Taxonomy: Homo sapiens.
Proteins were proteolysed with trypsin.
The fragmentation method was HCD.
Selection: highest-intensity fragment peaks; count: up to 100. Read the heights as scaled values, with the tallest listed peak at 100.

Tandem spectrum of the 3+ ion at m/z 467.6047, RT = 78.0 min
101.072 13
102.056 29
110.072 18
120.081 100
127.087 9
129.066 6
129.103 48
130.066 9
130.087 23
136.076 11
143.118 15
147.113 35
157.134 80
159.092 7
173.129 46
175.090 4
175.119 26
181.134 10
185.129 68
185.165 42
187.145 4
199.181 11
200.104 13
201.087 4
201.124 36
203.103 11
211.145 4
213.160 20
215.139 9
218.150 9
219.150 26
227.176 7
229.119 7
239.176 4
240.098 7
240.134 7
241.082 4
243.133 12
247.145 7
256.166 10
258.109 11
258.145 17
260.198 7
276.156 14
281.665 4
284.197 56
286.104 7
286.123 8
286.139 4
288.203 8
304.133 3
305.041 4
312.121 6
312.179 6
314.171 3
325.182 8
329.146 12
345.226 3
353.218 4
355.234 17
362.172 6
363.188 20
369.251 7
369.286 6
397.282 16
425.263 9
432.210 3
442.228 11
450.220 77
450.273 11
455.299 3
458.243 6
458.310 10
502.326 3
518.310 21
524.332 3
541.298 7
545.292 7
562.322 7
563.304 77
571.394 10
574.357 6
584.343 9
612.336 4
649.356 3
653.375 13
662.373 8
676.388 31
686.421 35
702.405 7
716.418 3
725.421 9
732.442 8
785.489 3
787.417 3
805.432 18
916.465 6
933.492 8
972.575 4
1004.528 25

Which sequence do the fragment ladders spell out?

The precursor ion at m/z 467.6047 carries charge 3+, so its neutral mass is 1399.792 Da.

With water plus a proton (19.018) as the starting point, the y ladder from the C-terminus reads:
y1 147.113: +128.095 = K
y2 276.156: +129.043 = E
y3 363.188: +87.032 = S
y4 450.220: +87.032 = S
y5 563.304: +113.084 = L/I
y6 676.388: +113.084 = L/I
y7 805.432: +129.044 = E
y8 933.492: +128.060 = Q
y9 1004.528: +71.036 = A
Spacing between the final y ion and MH+: 396.27 = residues left unassigned

We read the b series from the N-terminus, starting from a proton (1.007):
b2 185.129: +184.122 = a gap that may be A + L/I (this step gives no order)
b3 284.197: +99.068 = V
b4 397.282: +113.085 = L/I
b(n) 725.421: +328.139 = residues left unassigned

The steps fix (184.122 Da)VLAQELLSSEK, where a mass stands for residues that they leave open. Any L could be I.

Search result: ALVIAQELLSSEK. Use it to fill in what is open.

The gap of 184.122 is AL, calculated 184.121.
Peptide mass: 1399.792 Da (calculated).

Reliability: firm
Fragment matches:
y1: 147.113
y2: 276.156
y3: 363.188
y4: 450.220
y5: 563.304
y6: 676.388
y7: 805.432
y8: 933.492
y9: 1004.528
b2: 185.129
b3: 284.197
b4: 397.282
b7: 725.421
y1-H2O: 129.103
y1-NH3: 130.087
y2-H2O: 258.145
y4-H2O: 432.210
y5-H2O: 545.292
y7-H2O: 787.417
y8-NH3: 916.465
y8-H2O^2: 458.243
a2: 157.134
a4: 369.286
int. AQE: 329.146
int. IAQE: 442.228
imm Q: 101.072
imm E: 102.056